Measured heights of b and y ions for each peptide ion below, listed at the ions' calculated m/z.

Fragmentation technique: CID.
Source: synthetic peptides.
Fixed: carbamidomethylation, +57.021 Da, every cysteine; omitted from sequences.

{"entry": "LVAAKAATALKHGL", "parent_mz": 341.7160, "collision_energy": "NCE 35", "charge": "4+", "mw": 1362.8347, "ions": [[132.102, 1, "y_1"], [152.097, 1, "y_4+++"], [189.123, 1, "y_2"], [213.160, 6, "b_2"], [213.471, 6, "y_6+++"], [227.642, 1, "y_4++"], [242.168, 1, "b_5++"], [270.833, 1, "y_8+++"], [277.687, 1, "b_6++"], [284.184, 2, "y_5++"], [284.197, 2, "b_3"], [294.512, 2, "y_9+++"], [313.205, 1, "b_7++"], [319.703, 1, "y_6++"], [326.182, 1, "y_3"], [346.894, 1, "b_11+++"], [355.234, 1, "b_4"], [360.889, 2, "y_11+++"], [363.729, 1, "b_8++"], [370.227, 1, "y_7++"], [384.568, 100, "y_12+++"], [392.580, 1, "b_12+++"], [399.248, 1, "b_9++"], [405.745, 1, "y_8++"], [411.587, 2, "b_13+++"], [417.591, 45, "y_13+++"], [441.264, 3, "y_9++"], [454.277, 1, "y_4"], [483.329, 1, "b_5"], [505.311, 1, "y_10++"], [519.837, 3, "b_11++"], [540.830, 2, "y_11++"], [554.366, 1, "b_6"], [567.361, 1, "y_5"], [576.348, 1, "y_12++"], [588.367, 1, "b_12++"], [625.403, 1, "b_7"], [638.398, 1, "y_6"], [726.451, 1, "b_8"], [739.446, 1, "y_7"], [797.488, 1, "b_9"], [910.572, 1, "b_10"]]}

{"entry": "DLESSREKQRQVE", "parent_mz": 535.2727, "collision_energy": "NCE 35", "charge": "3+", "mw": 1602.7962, "ions": [[229.118, 10, "b_2"], [247.129, 1, "y_2"], [266.148, 1, "y_4++"], [330.177, 1, "y_5++"], [344.667, 1, "b_6++"], [358.161, 2, "b_3"], [375.187, 1, "y_3"], [394.225, 2, "y_6++"], [409.188, 1, "b_7++"], [445.193, 1, "b_4"], [458.746, 1, "y_7++"], [473.235, 1, "b_8++"], [531.289, 1, "y_4"], [532.225, 1, "b_5"], [580.313, 11, "y_9++"], [615.315, 16, "b_10++"], [623.829, 73, "y_10++"], [659.347, 5, "y_5"], [679.345, 32, "b_11++"], [688.326, 100, "b_6"], [688.350, 100, "y_11++"], [728.879, 12, "b_12++"], [744.892, 1, "y_12++"], [787.442, 1, "y_6"], [817.369, 1, "b_7"], [916.485, 1, "y_7"], [945.464, 1, "b_8"], [1072.586, 1, "y_8"]]}

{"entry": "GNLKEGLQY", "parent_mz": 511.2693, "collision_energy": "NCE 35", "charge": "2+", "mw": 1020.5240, "ions": [[172.072, 13, "b_2"], [182.081, 45, "y_1"], [207.129, 1, "b_4++"], [285.156, 19, "b_3"], [300.161, 3, "b_6++"], [310.140, 25, "y_2"], [356.703, 4, "b_7++"], [369.195, 1, "y_6++"], [413.251, 14, "b_4"], [420.732, 58, "b_8++"], [423.224, 4, "y_3"], [425.737, 8, "y_7++"], [480.245, 10, "y_4"], [482.759, 4, "y_8++"], [542.293, 10, "b_5"], [599.315, 9, "b_6"], [609.288, 20, "y_5"], [712.399, 87, "b_7"], [737.383, 40, "y_6"], [840.457, 100, "b_8"], [850.467, 16, "y_7"], [964.510, 1, "y_8"]]}

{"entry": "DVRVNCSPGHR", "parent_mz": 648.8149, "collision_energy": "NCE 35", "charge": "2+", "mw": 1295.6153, "ions": [[215.103, 1, "b_2"], [277.146, 1, "y_5++"], [312.178, 1, "y_2"], [357.161, 1, "y_6++"], [369.199, 1, "y_3"], [371.204, 1, "b_3"], [372.677, 1, "b_6++"], [414.182, 1, "y_7++"], [416.193, 1, "b_7++"], [463.717, 1, "y_8++"], [466.252, 3, "y_4"], [470.272, 1, "b_4"], [493.230, 1, "b_9++"], [541.767, 2, "y_9++"], [553.284, 1, "y_5"], [561.759, 3, "b_10++"], [584.315, 2, "b_5"], [591.301, 100, "y_10++"], [713.315, 1, "y_6"], [744.346, 1, "b_6"], [827.358, 2, "y_7"], [831.378, 1, "b_7"], [926.426, 3, "y_8"], [985.452, 1, "b_9"], [1122.511, 6, "b_10"]]}

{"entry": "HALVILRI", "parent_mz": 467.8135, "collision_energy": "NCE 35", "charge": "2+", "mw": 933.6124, "ions": [[132.102, 1, "y_1"], [209.103, 67, "b_2"], [211.132, 1, "b_4++"], [288.203, 4, "y_2"], [307.223, 2, "y_5++"], [322.187, 19, "b_3"], [324.216, 1, "b_6++"], [399.284, 1, "y_7++"], [401.287, 12, "y_3"], [402.266, 46, "b_7++"], [421.256, 20, "b_4"], [514.371, 28, "y_4"], [534.340, 6, "b_5"], [613.440, 50, "y_5"], [647.424, 3, "b_6"], [726.524, 100, "y_6"], [797.561, 33, "y_7"], [803.525, 6, "b_7"]]}

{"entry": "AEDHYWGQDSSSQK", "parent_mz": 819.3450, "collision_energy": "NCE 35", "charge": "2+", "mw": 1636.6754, "ions": [[275.171, 1, "y_2"], [316.114, 1, "b_3"], [362.203, 4, "y_3"], [390.180, 1, "y_7++"], [430.172, 2, "b_7++"], [449.235, 5, "y_4"], [453.173, 17, "b_4"], [494.201, 1, "b_8++"], [536.267, 35, "y_5"], [551.715, 1, "b_9++"], [593.262, 1, "y_10++"], [595.231, 1, "b_10++"], [616.236, 46, "b_5"], [638.747, 2, "b_11++"], [651.294, 13, "y_6"], [661.792, 39, "y_11++"], [682.263, 1, "b_12++"], [719.305, 52, "y_12++"], [746.292, 3, "b_13++"], [779.353, 9, "y_7"], [802.315, 55, "b_6"], [836.374, 61, "y_8"], [859.337, 7, "b_7"], [987.396, 12, "b_8"], [1022.454, 100, "y_9"], [1102.422, 31, "b_9"], [1185.517, 51, "y_10"], [1189.454, 7, "b_10"], [1276.487, 3, "b_11"], [1322.576, 2, "y_11"], [1363.519, 3, "b_12"], [1437.603, 1, "y_12"], [1491.577, 7, "b_13"]]}

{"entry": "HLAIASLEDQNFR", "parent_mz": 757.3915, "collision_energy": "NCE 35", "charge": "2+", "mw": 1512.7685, "ions": [[251.150, 25, "b_2"], [297.174, 1, "b_6++"], [322.187, 14, "y_2"], [353.716, 1, "b_7++"], [418.237, 1, "b_8++"], [435.271, 19, "b_4"], [436.230, 5, "y_3"], [461.225, 1, "y_7++"], [506.309, 16, "b_5"], [540.259, 1, "y_9++"], [564.289, 23, "y_4"], [593.341, 8, "b_6"], [596.801, 1, "y_10++"], [670.336, 1, "b_12++"], [679.316, 17, "y_5"], [688.862, 10, "y_12++"], [706.425, 11, "b_7"], [808.358, 25, "y_6"], [835.467, 12, "b_8"], [921.442, 15, "y_7"], [950.494, 19, "b_9"], [1008.474, 47, "y_8"], [1078.553, 5, "b_10"], [1079.512, 70, "y_9"], [1192.596, 40, "y_10"], [1263.633, 100, "y_11"], [1339.664, 4, "b_12"], [1376.717, 9, "y_12"]]}